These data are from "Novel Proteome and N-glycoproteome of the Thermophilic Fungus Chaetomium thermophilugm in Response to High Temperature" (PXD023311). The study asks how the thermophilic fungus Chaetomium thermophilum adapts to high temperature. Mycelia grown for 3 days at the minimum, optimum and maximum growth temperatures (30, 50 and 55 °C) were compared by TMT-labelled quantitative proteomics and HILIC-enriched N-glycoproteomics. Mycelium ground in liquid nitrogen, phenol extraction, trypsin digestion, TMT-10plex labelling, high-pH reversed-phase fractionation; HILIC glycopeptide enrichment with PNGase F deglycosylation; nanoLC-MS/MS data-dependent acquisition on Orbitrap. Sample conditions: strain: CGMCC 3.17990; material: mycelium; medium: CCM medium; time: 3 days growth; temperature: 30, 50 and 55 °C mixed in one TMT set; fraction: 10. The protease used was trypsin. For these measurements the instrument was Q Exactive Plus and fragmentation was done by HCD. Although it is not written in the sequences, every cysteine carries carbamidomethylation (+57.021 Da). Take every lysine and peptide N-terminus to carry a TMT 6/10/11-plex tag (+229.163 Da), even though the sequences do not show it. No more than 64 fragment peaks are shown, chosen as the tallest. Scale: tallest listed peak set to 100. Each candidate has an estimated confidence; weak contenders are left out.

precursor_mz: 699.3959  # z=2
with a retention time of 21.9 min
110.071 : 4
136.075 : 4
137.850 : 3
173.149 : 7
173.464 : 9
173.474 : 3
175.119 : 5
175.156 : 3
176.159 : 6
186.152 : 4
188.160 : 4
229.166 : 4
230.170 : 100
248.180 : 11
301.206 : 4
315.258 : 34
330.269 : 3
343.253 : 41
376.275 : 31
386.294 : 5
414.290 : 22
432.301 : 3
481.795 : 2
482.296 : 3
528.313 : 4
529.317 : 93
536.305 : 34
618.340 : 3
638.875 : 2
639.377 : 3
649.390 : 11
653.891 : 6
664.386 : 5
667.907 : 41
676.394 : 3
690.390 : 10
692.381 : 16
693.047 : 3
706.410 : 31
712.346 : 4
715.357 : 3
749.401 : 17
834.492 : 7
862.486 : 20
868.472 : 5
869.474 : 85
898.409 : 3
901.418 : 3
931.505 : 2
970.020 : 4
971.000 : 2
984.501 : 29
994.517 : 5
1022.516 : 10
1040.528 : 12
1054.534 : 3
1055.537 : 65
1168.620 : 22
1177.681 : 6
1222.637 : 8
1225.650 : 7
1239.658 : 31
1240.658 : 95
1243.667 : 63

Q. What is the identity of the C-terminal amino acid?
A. Lysine, written K.

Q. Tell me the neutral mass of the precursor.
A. 1396.777 Da, the result of (m/z minus 1.00728) times 2.

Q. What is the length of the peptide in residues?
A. The peptide has 8 residues.

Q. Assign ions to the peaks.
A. 376.275 (y1 +K) | 536.305 (y2 +C) | 649.390 (y3 +L) | 706.410 (y4 +G) | 869.474 (y5 +Y) | 984.501 (y6 +D) | 1055.537 (y7 +A) | 343.253 (b1 +I) | 414.290 (b2 +A) | 529.317 (b3 +D) | 692.381 (b4 +Y) | 749.401 (b5 +G) | 862.486 (b6 +L) | 1022.516 (b7 +C) | 315.258 (a1) | 386.294 (a2) | 664.386 (a4) | 834.492 (a6) | 994.517 (a7) | 690.390 (parent-H2O 2+) | 136.075 (immonium Y) | 230.170 (intact tag)

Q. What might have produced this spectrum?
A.
1. IADYGLCK - 0.99

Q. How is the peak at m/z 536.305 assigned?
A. m/z 536.305 corresponds to y2, i.e. the last 2 residues (CK), charge 1+.

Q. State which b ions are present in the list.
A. b1, b2, b3, b4, b5, b6 and b7.

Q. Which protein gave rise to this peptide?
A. Protein kinase C-like (CTHT_0037100, G0S7P8, Chaetomium thermophilum), residues 962 to 969.